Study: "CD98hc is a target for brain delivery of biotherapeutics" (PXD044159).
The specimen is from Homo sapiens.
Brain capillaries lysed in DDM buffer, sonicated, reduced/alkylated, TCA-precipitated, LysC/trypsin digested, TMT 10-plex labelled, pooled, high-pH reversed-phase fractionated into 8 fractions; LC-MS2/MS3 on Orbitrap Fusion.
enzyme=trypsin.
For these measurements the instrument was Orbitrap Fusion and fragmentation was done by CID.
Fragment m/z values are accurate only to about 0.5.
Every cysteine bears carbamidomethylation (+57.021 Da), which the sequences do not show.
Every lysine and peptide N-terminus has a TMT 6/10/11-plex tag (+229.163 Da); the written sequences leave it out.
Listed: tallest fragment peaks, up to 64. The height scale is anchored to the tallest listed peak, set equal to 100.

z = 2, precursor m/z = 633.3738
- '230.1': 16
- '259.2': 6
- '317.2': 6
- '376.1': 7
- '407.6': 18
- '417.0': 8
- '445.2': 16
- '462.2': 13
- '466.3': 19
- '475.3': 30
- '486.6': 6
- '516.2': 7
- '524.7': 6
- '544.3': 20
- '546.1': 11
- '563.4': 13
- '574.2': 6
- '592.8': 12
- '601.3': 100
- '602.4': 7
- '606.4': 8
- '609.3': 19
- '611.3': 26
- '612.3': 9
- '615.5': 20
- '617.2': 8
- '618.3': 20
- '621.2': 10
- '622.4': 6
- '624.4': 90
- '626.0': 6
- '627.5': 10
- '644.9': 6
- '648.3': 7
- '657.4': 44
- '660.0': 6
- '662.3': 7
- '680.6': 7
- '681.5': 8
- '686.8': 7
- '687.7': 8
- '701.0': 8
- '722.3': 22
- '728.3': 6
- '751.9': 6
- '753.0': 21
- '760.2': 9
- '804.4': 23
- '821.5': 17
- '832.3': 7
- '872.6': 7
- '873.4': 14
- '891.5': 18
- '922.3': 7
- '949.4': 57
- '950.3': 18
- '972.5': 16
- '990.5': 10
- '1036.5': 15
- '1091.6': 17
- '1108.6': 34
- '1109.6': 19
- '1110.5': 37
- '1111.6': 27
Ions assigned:
462.2  y4
609.3  y5
722.3  y6
821.5  y7
949.4  y8
475.3  y8 2+
317.2  b1
445.2  b2
544.3  b3
657.4  b4
804.4  b5
891.5  b6
990.5  b7
1091.6  b8
259.2  y2-NH3
466.3  y8-H2O 2+
873.4  b6-H2O
972.5  b7-H2O
516.2  a3
624.4  parent-H2O 2+
950.3  y8 iso1
Sequence: SQVLFSVTR 0.99
Modifications: only the fixed ones; Explained intensity: 45%; Bonds covered: 8 of 8; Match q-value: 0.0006; Residues the ladder does not order: none